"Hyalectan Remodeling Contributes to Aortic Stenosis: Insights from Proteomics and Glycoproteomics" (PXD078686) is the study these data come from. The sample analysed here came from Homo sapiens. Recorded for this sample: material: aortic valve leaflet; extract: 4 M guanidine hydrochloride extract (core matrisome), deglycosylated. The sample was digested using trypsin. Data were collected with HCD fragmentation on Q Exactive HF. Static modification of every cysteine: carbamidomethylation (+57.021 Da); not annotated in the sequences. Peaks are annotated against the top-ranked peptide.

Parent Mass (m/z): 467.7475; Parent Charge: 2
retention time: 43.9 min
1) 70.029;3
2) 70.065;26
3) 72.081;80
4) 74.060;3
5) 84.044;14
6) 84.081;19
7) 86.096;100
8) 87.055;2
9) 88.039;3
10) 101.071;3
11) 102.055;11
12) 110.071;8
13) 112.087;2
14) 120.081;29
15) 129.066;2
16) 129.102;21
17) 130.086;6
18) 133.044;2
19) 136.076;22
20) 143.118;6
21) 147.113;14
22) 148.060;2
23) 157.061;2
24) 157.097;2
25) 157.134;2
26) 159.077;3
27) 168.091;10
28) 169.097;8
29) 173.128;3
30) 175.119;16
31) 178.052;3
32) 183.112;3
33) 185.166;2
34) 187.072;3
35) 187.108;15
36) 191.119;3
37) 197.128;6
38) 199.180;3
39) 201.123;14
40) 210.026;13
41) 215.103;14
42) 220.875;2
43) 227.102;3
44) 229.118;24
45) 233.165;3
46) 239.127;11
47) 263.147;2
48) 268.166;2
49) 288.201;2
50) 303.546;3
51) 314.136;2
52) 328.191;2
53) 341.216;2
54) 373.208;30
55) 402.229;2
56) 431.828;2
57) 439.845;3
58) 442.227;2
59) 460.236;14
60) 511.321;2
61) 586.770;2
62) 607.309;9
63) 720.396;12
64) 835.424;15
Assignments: [(147.113, "y1"), (373.208, "y3"), (460.236, "y4"), (607.309, "y5"), (720.396, "y6"), (835.424, "y7"), (215.103, "b2"), (328.191, "b3"), (129.102, "y1-H2O"), (130.086, "y1-NH3"), (442.227, "y4-H2O"), (187.108, "a2"), (201.123, "DL-CO internal"), (227.102, "PE internal"), (229.118, "DL internal"), (314.136, "SPE internal"), (70.065, "Imm-P"), (72.081, "Imm-V"), (84.044, "Imm-E-H2O"), (84.081, "Imm-K-NH3"), (86.096, "Imm-L/I"), (88.039, "Imm-D"), (102.055, "Imm-E"), (120.081, "Imm-F")]
Peptide matches:
#1 VDLFSPEK: confident
Modifications: none; Chemical formula: C43H67N9O14; Explained intensity: 73%; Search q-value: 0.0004; Neutral mass: 933.480 Da; Specificity: one end was not made by the enzyme; Residues whose order the peaks leave open: P6-E7